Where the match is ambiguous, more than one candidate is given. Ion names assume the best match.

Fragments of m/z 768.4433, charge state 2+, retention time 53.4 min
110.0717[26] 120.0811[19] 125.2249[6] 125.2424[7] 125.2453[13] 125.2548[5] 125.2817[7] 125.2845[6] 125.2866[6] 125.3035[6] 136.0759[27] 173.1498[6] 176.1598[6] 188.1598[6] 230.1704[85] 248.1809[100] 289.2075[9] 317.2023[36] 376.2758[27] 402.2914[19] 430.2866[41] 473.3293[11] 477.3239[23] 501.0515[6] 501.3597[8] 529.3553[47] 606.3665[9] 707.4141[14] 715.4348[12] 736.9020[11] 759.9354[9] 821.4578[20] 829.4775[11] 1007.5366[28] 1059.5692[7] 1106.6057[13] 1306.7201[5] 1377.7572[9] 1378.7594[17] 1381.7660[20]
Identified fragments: 230.1704 [tag ion] | 289.2075 [a(1)] | 317.2023 [b(1)] | 376.2758 [y(1)] | 402.2914 [a(2)] | 430.2866 [b(2)] | 477.3239 [y(2)] | 501.3597 [a(3)] | 529.3553 [b(3)] | 606.3665 [y(3)] | 707.4141 [y(4)] | 715.4348 [b(4)] | 759.9354 [precursor-NH3++] | 821.4578 [y(5)] | 829.4775 [b(5)] | 1007.5366 [y(6)] | 1059.5692 [b(7)] | 1106.6057 [y(7)]
Putative IDs: {"(tmt)-SIVWNTETK(tmt)": 0.99}
PTMs: a TMT 6/10/11-plex tag on the N-terminus and a TMT 6/10/11-plex tag on K9; Elemental formula: C64[13C]8H116N14[15N]2O20; Error: -2.6 ppm; Explained intensity: 56%; Cleavages seen: 8 of 8; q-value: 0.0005; From protein: Mannan-binding lectin (MBL, G0XNX6); Residues: 72-80; Protein's organism: Gadus morhua; Measured neutral mass: 1534.872 Da; Order not shown by the fragments: none

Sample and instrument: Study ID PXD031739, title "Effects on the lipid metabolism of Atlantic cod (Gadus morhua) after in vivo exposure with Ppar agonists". organism=Gadus morhua. Recorded for this sample: material: liver. Digestion protease: trypsin. MS2 spectra: HCD, acquired on Q Exactive.